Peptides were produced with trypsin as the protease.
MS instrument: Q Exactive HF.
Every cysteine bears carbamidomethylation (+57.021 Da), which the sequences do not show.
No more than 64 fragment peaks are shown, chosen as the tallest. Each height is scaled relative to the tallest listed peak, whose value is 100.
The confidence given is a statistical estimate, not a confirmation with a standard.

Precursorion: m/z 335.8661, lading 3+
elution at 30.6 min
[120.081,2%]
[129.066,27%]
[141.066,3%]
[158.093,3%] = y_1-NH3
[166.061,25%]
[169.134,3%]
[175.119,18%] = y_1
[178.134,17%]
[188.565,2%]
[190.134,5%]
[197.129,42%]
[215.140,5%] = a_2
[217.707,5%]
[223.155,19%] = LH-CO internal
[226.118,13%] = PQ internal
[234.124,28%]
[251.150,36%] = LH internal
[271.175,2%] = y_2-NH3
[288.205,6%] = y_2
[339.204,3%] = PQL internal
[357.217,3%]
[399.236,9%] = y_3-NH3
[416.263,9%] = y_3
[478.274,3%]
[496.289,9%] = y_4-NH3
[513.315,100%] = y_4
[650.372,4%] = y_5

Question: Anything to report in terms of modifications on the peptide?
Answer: No reportable modification.

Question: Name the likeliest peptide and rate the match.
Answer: EILHPQLR
Chance of being right: 0.99

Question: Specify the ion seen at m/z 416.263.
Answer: The identity of the m/z 416.263 peak is y_3: the last 3 residues (QLR), charge 1+.

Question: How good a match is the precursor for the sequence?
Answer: -0.2 ppm, based on a calculated m/z of 335.8662.

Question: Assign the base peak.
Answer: m/z 513.315 = y_4; the last 4 residues (PQLR), charge 1+.